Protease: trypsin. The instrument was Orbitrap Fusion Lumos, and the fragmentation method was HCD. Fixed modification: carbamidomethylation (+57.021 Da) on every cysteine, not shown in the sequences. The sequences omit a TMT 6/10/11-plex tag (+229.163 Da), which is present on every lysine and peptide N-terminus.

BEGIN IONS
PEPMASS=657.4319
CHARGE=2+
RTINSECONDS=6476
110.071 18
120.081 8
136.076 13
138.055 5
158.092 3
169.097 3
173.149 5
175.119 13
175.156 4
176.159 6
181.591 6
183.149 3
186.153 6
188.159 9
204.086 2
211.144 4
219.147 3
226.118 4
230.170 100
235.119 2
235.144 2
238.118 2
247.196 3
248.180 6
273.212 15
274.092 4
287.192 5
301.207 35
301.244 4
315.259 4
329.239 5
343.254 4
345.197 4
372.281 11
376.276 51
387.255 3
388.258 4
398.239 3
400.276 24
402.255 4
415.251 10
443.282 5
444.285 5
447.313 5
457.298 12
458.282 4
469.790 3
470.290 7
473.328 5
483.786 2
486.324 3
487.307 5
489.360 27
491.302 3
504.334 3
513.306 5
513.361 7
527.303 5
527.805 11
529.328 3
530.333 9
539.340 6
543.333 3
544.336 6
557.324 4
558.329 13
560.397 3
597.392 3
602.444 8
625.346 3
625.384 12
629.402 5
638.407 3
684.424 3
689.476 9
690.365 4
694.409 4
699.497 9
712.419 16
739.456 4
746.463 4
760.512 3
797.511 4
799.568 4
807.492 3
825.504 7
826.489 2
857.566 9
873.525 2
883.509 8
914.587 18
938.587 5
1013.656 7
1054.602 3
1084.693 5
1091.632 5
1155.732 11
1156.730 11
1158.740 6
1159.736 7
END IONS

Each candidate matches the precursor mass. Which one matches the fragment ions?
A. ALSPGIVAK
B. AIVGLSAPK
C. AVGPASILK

Answer: C
Compare the matched b and y ions: 5 for A, 6 for B and 15 for C.

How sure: 99%
Fragment matches: 226.12 (internal GPA), 230.17 (cleaved tag), 273.21 (a1), 301.21 (b1), 372.28 (a2), 376.28 (y1), 400.28 (b2), 457.30 (b3), 489.36 (y2), 597.39 (a5), 602.44 (y3), 625.38 (b5), 684.42 (a6), 689.48 (y4), 694.41 (b6-H2O), 712.42 (b6), 760.51 (y5), 797.51 (a7), 807.49 (b7-H2O), 825.50 (b7), 857.57 (y6), 914.59 (y7), 938.59 (b8), 1013.66 (y8)